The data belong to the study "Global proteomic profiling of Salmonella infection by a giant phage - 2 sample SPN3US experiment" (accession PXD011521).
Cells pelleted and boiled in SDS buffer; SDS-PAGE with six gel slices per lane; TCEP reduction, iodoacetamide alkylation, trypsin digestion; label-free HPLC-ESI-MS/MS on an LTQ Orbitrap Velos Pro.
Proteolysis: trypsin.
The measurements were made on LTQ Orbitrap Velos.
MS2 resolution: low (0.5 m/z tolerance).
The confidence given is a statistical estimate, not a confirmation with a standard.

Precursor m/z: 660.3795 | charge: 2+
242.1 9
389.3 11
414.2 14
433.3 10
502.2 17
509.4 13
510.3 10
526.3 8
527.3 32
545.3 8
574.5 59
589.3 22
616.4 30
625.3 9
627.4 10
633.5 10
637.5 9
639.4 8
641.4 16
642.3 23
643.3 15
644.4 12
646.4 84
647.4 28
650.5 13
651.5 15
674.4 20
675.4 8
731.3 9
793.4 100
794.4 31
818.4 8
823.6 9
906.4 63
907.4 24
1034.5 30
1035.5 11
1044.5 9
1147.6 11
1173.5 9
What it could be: {"TALQLFGSLLEK": 0.99}
Theoretical neutral mass: 1318.7497 Da; Precursor mass error: -3.9 ppm; Matched intensity: 75%; Bonds covered: 10 of 11; Precursor neutral mass: 1318.744 Da
Peak assignments: 389.3 = y3; 414.2 = b4; 502.2 = y4; 509.4 = b5-H2O; 527.3 = b5; 574.5 = y10 2+; 589.3 = y5; 646.4 = y6; 647.4 = y6 13C; 651.5 = p-H2O 2+; 674.4 = b6; 675.4 = b6 13C; 731.3 = b7; 793.4 = y7; 794.4 = y7 13C; 818.4 = b8; 906.4 = y8; 907.4 = y8 13C; 1034.5 = y9; 1035.5 = y9 13C; 1044.5 = b10; 1147.6 = y10; 1173.5 = b11